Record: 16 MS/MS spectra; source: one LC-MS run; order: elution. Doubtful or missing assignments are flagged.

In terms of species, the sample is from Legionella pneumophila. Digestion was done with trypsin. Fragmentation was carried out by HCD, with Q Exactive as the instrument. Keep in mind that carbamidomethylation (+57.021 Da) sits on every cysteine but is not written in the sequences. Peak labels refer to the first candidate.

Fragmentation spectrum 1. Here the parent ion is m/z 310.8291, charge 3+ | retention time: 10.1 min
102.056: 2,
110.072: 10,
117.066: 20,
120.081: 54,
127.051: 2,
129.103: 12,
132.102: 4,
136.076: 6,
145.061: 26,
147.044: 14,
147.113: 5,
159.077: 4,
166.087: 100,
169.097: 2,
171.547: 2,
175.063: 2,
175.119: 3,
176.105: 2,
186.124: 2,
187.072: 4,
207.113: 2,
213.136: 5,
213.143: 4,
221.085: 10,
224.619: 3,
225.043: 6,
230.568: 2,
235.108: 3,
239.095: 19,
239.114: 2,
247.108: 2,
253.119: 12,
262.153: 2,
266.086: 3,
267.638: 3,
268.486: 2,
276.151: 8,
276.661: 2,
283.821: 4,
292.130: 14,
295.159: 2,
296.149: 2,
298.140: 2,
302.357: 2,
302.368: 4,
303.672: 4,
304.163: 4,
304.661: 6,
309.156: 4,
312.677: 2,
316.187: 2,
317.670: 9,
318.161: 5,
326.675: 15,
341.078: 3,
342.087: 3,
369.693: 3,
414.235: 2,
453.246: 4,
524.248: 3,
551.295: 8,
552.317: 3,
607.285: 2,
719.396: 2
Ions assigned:
imm E 102.06
imm H 110.07
y1 132.10
b2-NH3 169.10
b2 186.12
b5-NH3²⁺ 267.64
b5²⁺ 276.15
b3-NH3 298.14
y3-CH4SO 316.19
b6-H2O²⁺ 317.67
b6-NH3²⁺ 318.16
b6²⁺ 326.68
b4 414.24
y4-CH4SO 453.25
b5 551.30
y5-CH4SO 552.32
Peptide call: KGEVHTM[Oxidation]L (confidence 0.70); something unlisted (confidence 0.30)
Measured neutral mass: 929.465 Da

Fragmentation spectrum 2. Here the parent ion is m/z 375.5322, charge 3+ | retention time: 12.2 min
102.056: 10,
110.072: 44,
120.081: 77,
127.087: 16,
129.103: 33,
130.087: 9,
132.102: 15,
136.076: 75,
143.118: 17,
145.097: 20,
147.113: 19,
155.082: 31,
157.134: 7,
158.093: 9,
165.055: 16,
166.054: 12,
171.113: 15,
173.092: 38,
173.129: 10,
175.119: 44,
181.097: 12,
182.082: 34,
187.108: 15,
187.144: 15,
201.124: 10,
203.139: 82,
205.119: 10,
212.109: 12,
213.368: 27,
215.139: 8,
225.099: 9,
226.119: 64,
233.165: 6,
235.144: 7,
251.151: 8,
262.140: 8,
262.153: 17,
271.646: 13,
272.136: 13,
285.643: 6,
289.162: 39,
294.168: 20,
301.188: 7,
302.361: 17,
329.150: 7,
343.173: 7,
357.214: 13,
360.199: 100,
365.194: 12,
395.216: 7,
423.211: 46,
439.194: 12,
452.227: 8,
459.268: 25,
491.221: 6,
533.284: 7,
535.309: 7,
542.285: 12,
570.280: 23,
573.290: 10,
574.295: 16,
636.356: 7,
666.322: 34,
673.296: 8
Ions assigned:
imm H 110.07
y1-NH3 158.09
y1 175.12
y2-NH3 272.14
y2 289.16
y3-NH3 343.17
y3 360.20
b4 365.19
internal-HSVD 439.19
b5 452.23
y4 459.27
b6-H2O 533.28
y5 574.30
b7 666.32
Peptide call: GGIHSVDVANR (confidence 0.99)
Modified residues: none; Chemical formula: C46H77N17O16; Monoisotopic mass: 1123.5734 Da; Measured neutral mass: 1123.575 Da

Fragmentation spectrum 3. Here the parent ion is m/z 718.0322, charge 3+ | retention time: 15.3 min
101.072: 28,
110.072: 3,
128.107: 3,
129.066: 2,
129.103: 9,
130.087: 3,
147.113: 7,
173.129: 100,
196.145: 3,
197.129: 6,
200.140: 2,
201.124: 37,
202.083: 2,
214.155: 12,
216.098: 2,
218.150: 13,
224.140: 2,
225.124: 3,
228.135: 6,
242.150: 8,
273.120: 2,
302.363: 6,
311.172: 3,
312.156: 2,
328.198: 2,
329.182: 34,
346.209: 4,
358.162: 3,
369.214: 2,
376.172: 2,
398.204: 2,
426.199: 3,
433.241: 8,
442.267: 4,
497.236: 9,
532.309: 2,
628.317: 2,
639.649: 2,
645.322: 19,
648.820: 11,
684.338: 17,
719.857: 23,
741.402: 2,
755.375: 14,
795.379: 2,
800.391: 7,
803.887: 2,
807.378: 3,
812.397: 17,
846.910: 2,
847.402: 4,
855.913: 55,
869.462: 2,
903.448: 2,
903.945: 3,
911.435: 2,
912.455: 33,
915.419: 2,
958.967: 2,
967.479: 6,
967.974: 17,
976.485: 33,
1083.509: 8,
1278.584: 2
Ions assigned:
imm Q 101.07
internal-AG 129.07
y1-H2O 129.10
y1-NH3 130.09
y1 147.11
a2 173.13
y2-H2O 200.14
b2 201.12
internal-SN 202.08
internal-QL-CO 214.16
internal-SQ 216.10
y2 218.15
internal-VQ 228.14
internal-QL 242.15
internal-SNA 273.12
b3-H2O 311.17
b3-NH3 312.16
y3-H2O 328.20
b3 329.18
y3 346.21
y4 433.24
b4 442.27
y5 532.31
y13²⁺ 648.82
y14²⁺ 684.34
y15²⁺ 719.86
y16²⁺ 755.38
y8 800.39
y17-NH3²⁺ 803.89
y17²⁺ 812.40
y18-H2O²⁺ 846.91
y18-NH3²⁺ 847.40
y18²⁺ 855.91
y19-H2O²⁺ 903.45
b19²⁺ 903.95
y19²⁺ 912.46
y9 915.42
b20-H2O²⁺ 958.97
y20-H2O²⁺ 967.48
b20²⁺ 967.97
y20²⁺ 976.49
y11 1083.51
Peptide call: TVQLSNAAAGRPADN[Ammonia-loss]GNVSQAK (confidence 0.35); TVQLSNAAAGRPADNGN[Ammonia-loss]VSQAK (confidence 0.35); something unlisted (confidence 0.30)
The doubt is over which residue is modified.
Measured neutral mass: 2151.075 Da

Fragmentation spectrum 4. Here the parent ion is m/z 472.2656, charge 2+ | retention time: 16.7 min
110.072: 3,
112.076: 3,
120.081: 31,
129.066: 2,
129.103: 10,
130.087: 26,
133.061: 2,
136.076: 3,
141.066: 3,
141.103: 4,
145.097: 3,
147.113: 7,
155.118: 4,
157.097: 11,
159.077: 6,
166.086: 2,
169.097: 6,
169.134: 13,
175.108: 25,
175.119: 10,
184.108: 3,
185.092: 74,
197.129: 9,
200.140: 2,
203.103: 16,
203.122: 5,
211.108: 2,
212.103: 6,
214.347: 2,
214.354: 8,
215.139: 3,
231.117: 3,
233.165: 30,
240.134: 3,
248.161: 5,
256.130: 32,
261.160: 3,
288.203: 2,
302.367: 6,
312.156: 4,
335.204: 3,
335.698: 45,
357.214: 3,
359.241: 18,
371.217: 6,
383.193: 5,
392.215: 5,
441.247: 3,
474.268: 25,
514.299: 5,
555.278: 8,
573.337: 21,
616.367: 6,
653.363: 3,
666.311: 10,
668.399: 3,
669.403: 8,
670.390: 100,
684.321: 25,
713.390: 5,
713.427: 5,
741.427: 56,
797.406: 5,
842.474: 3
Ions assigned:
internal-AP-CO 141.10
internal-AP 169.10
internal-PV-CO 169.13
a2 175.11
y1 175.12
b2-H2O 185.09
internal-PV 197.13
b2 203.10
b3-H2O 256.13
y2 288.20
internal-PVD 312.16
y6²⁺ 335.70
y3 359.24
y7²⁺ 371.22
internal-APVD 383.19
y4 474.27
y5 573.34
y6-NH3 653.36
y6 670.39
y7 741.43
y8 842.47
Peptide call: TTAPVDAIR (confidence 0.99)
Modified residues: none; Chemical formula: C40H70N12O14; Monoisotopic mass: 942.5134 Da; Measured neutral mass: 942.517 Da

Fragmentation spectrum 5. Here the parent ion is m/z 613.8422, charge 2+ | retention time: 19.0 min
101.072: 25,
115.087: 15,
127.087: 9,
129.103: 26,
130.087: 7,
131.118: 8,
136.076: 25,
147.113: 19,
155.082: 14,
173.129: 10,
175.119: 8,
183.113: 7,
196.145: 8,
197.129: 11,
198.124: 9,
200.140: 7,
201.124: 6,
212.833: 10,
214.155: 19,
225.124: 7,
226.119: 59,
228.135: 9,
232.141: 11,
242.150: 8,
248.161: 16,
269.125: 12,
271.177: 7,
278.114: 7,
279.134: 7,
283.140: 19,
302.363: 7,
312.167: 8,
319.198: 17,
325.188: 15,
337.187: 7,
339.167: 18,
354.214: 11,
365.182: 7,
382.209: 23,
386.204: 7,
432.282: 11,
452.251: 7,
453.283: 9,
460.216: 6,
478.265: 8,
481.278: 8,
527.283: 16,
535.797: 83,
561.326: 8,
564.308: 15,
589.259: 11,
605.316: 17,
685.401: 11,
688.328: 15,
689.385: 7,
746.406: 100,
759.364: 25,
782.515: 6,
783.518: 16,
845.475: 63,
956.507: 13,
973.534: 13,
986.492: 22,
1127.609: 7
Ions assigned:
imm Q 101.07
internal-GP-CO 127.09
a2 129.10
y1-NH3 130.09
y1 147.11
internal-GP 155.08
internal-PQ-CO 198.12
internal-QV-CO 200.14
internal-PQ 226.12
internal-QV 228.14
y2 248.16
internal-GPQ 283.14
y3 319.20
internal-PQV 325.19
a4 354.21
b4-NH3 365.18
b4 382.21
y4 432.28
a5 453.28
y9-H2O²⁺ 478.27
b5 481.28
y10-NH3²⁺ 527.28
y10²⁺ 535.80
y5 561.33
y11²⁺ 564.31
y6 689.39
y7 746.41
y8 845.48
y9-NH3 956.51
y9 973.53
y11 1127.61
Peptide call: VGPQVGQELATK (confidence 0.99)
Modified residues: none; Chemical formula: C53H91N15O18; Monoisotopic mass: 1225.6667 Da; Measured neutral mass: 1225.670 Da

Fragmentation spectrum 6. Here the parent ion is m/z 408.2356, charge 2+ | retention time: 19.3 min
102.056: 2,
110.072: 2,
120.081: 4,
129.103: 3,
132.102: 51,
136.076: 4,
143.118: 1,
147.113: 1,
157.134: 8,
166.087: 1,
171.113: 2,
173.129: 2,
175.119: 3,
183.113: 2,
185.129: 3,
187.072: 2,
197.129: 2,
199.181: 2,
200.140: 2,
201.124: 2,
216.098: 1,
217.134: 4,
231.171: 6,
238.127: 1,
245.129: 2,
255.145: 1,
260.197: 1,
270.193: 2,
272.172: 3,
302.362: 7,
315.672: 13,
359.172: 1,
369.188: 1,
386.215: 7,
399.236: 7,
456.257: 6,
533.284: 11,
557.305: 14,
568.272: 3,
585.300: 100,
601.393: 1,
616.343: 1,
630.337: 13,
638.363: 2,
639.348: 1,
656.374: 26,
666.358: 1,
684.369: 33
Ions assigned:
imm F 120.08
a2 157.13
y1 175.12
b2 185.13
y2-NH3 255.15
y2 272.17
y5²⁺ 315.67
y3-NH3 369.19
y3 386.22
y4 533.28
y5 630.34
Peptide call: LAPFNPR picked at isotope +1 (confidence 0.99)
Modified residues: none; Chemical formula: C38H59N11O9; Monoisotopic mass: 813.4497 Da; Measured neutral mass: 814.457 Da (M+1 peak)

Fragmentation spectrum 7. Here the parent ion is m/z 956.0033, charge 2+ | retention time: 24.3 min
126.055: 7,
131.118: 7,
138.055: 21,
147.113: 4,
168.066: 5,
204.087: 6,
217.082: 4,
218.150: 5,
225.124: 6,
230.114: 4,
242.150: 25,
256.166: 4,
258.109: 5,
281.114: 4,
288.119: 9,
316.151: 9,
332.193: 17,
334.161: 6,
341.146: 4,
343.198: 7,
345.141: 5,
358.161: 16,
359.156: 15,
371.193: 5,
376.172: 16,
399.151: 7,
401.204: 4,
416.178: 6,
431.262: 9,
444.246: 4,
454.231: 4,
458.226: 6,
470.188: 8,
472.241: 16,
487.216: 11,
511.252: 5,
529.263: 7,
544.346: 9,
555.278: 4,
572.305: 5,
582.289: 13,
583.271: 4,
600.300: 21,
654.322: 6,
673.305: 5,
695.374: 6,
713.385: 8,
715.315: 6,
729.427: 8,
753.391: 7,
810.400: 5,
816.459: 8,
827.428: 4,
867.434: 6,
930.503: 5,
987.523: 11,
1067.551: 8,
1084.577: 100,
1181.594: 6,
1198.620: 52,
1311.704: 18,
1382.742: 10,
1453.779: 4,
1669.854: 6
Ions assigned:
y1 147.11
internal-TD 217.08
y2 218.15
b2-NH3 225.12
internal-QT 230.11
b2 242.15
internal-AAI 256.17
internal-DAA 258.11
internal-TDA 288.12
y3 332.19
b3 343.20
internal-QTD 345.14
internal-TDAA 359.16
internal-DAAI 371.19
internal-QTDA 416.18
y4 431.26
b4 458.23
b5-H2O 511.25
b5 529.26
y5 544.35
a6 572.31
b6-H2O 582.29
b6-NH3 583.27
b6 600.30
b7-H2O 695.37
b7 713.39
y8 729.43
b8-NH3 810.40
y9 816.46
b8 827.43
y10 930.50
y11 987.52
y12-NH3 1067.55
y12 1084.58
y13-NH3 1181.59
y13 1198.62
y14 1311.70
y15 1382.74
y16 1453.78
y18 1669.85
Peptide call: IQTDAAINPGNSGGALVNAK (confidence 0.99)
Modified residues: none; Chemical formula: C80H135N25O29; Monoisotopic mass: 1909.9858 Da; Measured neutral mass: 1909.992 Da

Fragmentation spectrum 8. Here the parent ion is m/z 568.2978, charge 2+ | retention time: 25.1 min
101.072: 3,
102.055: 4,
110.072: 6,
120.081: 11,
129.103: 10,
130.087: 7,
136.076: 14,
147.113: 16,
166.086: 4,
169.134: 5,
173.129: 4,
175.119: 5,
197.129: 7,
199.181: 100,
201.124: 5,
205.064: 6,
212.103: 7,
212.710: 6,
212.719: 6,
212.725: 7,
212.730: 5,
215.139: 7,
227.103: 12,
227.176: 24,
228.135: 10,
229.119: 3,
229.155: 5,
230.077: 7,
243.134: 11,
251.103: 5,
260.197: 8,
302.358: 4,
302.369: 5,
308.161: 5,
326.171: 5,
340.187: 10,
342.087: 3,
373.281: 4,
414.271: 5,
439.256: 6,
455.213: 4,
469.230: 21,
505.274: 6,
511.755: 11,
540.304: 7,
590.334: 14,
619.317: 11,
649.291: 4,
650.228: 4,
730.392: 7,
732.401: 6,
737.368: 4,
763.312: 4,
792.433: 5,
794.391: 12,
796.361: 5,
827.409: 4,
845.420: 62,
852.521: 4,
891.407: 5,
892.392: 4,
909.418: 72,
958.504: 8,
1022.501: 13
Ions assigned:
y1-H2O 129.10
y1-NH3 130.09
y1 147.11
a2 199.18
internal-LN[Deamidated]-CO 201.12
internal-GM[Oxidation] 205.06
b2 227.18
internal-LN[Deamidated] 229.12
y2 260.20
y3 373.28
y8²⁺ 455.21
y9²⁺ 511.76
y5 590.33
y7-CH4SO 730.39
y6 737.37
b7 763.31
y7 794.39
y8-CH4SO 845.42
y8-NH3 892.39
y8 909.42
y9-CH4SO 958.50
y9 1022.50
Peptide call: ILN[Deamidated]GM[Oxidation]GCLLK (confidence 0.99)
Modified residues: deamidation on N3 and oxidation on M5; Chemical formula: C48H86N12O15S2; Monoisotopic mass: 1134.5777 Da; Measured neutral mass: 1134.581 Da

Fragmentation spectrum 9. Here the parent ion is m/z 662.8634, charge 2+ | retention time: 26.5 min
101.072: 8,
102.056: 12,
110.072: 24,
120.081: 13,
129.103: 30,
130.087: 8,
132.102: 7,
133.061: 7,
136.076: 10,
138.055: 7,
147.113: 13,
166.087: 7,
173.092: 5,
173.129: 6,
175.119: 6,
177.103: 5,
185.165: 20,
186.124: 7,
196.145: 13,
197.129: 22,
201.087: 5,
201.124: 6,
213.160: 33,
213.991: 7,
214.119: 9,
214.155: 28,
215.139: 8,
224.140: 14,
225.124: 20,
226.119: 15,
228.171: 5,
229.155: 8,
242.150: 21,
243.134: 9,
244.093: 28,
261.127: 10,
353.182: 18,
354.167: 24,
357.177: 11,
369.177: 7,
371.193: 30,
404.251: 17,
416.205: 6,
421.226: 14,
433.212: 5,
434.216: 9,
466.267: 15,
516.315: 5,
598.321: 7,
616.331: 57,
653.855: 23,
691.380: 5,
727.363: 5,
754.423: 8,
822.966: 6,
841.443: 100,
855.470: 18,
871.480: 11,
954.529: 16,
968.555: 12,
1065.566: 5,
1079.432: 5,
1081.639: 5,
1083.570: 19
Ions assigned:
a1 101.07
imm E 102.06
y1-H2O 129.10
y1-NH3 130.09
y1 147.11
internal-TV-CO 173.13
internal-TV 201.12
a2 214.16
internal-LE-CO 215.14
b2-H2O 224.14
b2-NH3 225.12
internal-PQ 226.12
y2-H2O 228.17
y2-NH3 229.16
b2 242.15
internal-LE 243.13
b3-H2O 353.18
b3-NH3 354.17
b3 371.19
y4 404.25
y8²⁺ 421.23
b4-H2O 466.27
y6-H2O 598.32
y6 616.33
p-H2O²⁺ 653.86
b6-H2O 691.38
y7-NH3 727.36
y8 841.44
y9 954.53
y10-H2O 1065.57
y10 1083.57
Peptide call: QLELPQPDGTVK (confidence 0.99)
Modified residues: none; Chemical formula: C58H97N15O20; Monoisotopic mass: 1323.7034 Da; Measured neutral mass: 1323.712 Da

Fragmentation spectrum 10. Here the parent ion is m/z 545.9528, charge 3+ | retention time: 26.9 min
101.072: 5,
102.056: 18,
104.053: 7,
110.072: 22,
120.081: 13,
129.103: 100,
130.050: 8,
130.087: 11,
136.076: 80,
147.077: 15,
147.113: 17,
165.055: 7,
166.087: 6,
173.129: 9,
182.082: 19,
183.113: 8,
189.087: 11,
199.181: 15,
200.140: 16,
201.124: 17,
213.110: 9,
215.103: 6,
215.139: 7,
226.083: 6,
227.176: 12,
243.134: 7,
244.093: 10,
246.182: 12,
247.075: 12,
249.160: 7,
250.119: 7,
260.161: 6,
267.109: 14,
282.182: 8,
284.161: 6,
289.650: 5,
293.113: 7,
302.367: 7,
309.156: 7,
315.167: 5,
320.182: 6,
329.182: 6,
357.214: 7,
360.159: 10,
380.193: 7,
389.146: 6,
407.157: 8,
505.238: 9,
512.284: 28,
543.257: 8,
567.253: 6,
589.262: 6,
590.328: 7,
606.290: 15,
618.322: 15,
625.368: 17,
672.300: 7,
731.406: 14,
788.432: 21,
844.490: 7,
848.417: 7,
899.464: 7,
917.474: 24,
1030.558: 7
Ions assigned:
imm E 102.06
imm H 110.07
y1-H2O 129.10
y1-NH3 130.09
imm Y 136.08
y1 147.11
b2-NH3 183.11
b2 200.14
b4-H2O²⁺ 213.11
y2 246.18
b3 329.18
y3-H2O 357.21
internal-LHE 380.19
internal-ENY-H2O 389.15
internal-ENY 407.16
y4 512.28
internal-EYLH 543.26
b5-NH3 589.26
b5 606.29
y5 625.37
y6 788.43
b7 848.42
y7-H2O 899.46
y7 917.47
y8 1030.56
Peptide call: AKENYLEYLHEVK (confidence 0.99)
Modified residues: none; Chemical formula: C75H114N18O23; Monoisotopic mass: 1634.8304 Da; Measured neutral mass: 1634.837 Da

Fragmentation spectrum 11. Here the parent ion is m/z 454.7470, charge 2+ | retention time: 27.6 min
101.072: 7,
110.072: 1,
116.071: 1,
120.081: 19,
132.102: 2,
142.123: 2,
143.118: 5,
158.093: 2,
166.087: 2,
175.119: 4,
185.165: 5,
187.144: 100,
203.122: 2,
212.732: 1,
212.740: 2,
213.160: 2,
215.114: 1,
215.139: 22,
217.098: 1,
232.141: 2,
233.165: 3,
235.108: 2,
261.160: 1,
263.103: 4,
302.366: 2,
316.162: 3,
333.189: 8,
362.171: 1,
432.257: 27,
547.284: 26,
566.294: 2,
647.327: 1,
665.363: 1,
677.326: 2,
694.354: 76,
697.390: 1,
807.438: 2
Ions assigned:
imm F 120.08
y1-NH3 158.09
y1 175.12
a2 187.14
y2-NH3 215.11
b2 215.14
y2 232.14
internal-LF-CO 233.17
internal-FD-CO 235.11
internal-LF 261.16
internal-FD 263.10
y3-NH3 316.16
y3 333.19
internal-FDV 362.17
y4 432.26
y5 547.28
y6-NH3 677.33
y6 694.35
y7 807.44
Peptide call: TLFDVTGR (confidence 0.99)
Modified residues: none; Chemical formula: C40H65N11O13; Monoisotopic mass: 907.4763 Da; Measured neutral mass: 907.479 Da

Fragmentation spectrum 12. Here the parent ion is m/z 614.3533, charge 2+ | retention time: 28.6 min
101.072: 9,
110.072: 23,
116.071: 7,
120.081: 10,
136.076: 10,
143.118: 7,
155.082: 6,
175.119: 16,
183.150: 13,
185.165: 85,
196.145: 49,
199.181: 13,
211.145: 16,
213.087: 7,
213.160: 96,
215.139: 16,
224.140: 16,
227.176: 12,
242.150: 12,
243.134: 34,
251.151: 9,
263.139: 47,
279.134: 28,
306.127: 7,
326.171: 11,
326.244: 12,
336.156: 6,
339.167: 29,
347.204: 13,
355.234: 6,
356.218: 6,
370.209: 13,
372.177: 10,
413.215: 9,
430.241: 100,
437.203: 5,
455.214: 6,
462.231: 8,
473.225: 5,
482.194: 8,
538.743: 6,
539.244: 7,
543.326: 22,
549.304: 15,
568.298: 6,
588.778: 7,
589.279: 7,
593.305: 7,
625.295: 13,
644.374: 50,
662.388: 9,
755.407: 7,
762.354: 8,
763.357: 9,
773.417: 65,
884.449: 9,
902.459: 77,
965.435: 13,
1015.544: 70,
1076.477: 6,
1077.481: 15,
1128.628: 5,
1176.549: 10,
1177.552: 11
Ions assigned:
y1 175.12
internal-IP-CO 183.15
a2 185.17
internal-LL-CO 199.18
internal-IP 211.15
b2 213.16
internal-TI 215.14
internal-LL 227.18
internal-LQ[Deamidated] 243.13
b3 326.24
internal-LLQ[Deamidated] 356.22
internal-LQ[Deamidated]E 372.18
y4-NH3 413.22
y4 430.24
internal-LQ[Deamidated]ET 473.23
y5 543.33
y6 644.37
y7-H2O 755.41
y7 773.42
y8-H2O 884.45
y8 902.46
y9 1015.54
y10 1128.63
Peptide call: VLLQ[Deamidated]ETIPTGR (confidence 0.99)
Modified residues: deamidation on Q4; Chemical formula: C54H94N14O18; Monoisotopic mass: 1226.6871 Da; Measured neutral mass: 1226.692 Da

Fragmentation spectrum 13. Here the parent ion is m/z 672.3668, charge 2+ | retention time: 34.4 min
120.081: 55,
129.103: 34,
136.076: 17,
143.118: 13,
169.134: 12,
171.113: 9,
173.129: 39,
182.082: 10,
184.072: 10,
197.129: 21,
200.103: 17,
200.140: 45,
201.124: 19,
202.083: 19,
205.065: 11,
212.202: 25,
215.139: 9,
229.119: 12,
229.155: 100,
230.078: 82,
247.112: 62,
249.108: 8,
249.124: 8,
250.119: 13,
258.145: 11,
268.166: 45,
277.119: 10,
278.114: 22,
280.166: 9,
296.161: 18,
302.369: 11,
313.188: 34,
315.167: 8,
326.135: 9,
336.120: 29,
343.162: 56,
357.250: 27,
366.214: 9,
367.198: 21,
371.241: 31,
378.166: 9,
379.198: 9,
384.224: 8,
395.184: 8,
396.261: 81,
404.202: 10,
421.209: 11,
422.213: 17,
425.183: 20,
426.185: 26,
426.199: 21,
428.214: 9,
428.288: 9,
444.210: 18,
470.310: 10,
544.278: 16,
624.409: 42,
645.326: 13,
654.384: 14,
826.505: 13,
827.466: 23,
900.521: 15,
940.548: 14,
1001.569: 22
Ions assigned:
imm F 120.08
a2 202.08
y2 229.16
b2 230.08
internal-PVA 268.17
a3 315.17
b3-NH3 326.14
b3 343.16
y3 357.25
internal-TFE 378.17
internal-PVAK 396.26
b4-H2O 426.20
y4 428.29
b4 444.21
y6 624.41
y8 900.52
y9 1001.57
Peptide call: NDLTFEPVAKPL (confidence 0.99)
Modified residues: none; Chemical formula: C62H98N14O19; Monoisotopic mass: 1342.7133 Da; Measured neutral mass: 1342.719 Da

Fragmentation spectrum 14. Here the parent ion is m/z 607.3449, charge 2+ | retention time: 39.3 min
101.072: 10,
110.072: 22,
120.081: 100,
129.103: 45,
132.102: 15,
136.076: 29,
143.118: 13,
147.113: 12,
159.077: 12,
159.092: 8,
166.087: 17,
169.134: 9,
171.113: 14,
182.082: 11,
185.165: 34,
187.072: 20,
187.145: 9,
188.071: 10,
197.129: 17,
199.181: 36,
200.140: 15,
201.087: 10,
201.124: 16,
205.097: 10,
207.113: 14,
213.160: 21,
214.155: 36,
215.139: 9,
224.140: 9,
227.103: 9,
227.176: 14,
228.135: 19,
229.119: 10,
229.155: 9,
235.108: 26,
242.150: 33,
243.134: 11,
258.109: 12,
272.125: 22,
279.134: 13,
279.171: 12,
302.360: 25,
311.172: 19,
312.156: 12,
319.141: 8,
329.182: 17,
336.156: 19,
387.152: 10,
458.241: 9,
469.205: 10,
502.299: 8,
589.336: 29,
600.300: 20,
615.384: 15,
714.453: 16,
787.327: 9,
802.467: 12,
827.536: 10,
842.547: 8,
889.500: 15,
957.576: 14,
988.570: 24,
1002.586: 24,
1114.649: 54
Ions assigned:
imm Q 101.07
y1-H2O 129.10
y1 147.11
a2 159.08
b2 187.07
b3 258.11
b4 387.15
y4 502.30
y5 615.38
y6 714.45
y7 827.54
Peptide call: DAAELVLNQLK (confidence 0.90)
Modified residues: none; Chemical formula: C53H92N14O18; Monoisotopic mass: 1212.6714 Da; Measured neutral mass: 1212.675 Da

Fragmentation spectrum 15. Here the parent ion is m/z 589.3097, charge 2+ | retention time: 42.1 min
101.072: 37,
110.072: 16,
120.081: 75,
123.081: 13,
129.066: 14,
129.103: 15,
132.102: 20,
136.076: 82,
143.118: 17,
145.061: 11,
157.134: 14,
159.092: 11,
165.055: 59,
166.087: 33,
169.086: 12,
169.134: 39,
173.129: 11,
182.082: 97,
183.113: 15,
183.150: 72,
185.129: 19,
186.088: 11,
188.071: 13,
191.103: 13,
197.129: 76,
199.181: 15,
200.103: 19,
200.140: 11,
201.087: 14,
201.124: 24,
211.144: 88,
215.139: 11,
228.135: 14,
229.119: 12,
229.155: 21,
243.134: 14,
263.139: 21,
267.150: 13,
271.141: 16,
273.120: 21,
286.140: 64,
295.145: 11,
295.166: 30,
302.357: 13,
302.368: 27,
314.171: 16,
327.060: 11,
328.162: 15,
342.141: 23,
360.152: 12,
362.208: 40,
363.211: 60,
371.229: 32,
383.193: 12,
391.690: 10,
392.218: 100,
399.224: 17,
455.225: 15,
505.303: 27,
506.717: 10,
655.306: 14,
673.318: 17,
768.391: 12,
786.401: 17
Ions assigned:
imm Q 101.07
imm Y 136.08
b2 145.06
y1 182.08
b3 273.12
y2 295.17
internal-IAE 314.17
b4-H2O 342.14
b4 360.15
y3 392.22
b5-H2O 455.23
y4 505.30
b7-H2O 655.31
b7 673.32
b8-H2O 768.39
b8 786.40
Peptide call: SGQSIAELPLY (confidence 0.50); SGQSIAEIPLY (confidence 0.50)
The I/L forms fit the peaks equally well.
Measured neutral mass: 1176.605 Da

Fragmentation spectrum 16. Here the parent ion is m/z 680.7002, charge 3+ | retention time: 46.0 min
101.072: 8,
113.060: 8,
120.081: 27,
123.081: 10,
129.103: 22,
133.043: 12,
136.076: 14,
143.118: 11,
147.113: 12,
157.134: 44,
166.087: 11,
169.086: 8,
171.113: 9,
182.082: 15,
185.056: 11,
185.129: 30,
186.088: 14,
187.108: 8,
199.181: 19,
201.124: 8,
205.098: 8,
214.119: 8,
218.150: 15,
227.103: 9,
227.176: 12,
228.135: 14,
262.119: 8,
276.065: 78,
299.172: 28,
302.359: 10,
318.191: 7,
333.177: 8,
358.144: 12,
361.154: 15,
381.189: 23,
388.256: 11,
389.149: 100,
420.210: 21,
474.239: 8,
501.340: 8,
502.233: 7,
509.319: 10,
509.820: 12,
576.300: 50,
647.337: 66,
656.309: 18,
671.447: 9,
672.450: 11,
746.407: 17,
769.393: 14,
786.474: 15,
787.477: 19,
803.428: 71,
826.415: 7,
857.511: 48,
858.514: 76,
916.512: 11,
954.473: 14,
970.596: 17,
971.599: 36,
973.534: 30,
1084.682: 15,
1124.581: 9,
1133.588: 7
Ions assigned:
imm Q 101.07
y1-H2O 129.10
y1 147.11
a2 157.13
b2 185.13
y2-NH3 201.12
y2 218.15
internal-GLG 228.14
b3 299.17
y3 333.18
internal-PQ[Deamidated]M 358.14
y4 420.21
y6 576.30
y7 647.34
b6 656.31
y8 746.41
b7 769.39
y9 803.43
b8 826.42
y10 916.51
b9 954.47
y11 973.53
b11 1124.58
Peptide call: AINPQ[Deamidated]MIGQLGLGVAGVSDAK (confidence 0.90)
Modified residues: deamidation on Q5; Chemical formula: C88H150N24O29S; Monoisotopic mass: 2039.0721 Da; Measured neutral mass: 2039.079 Da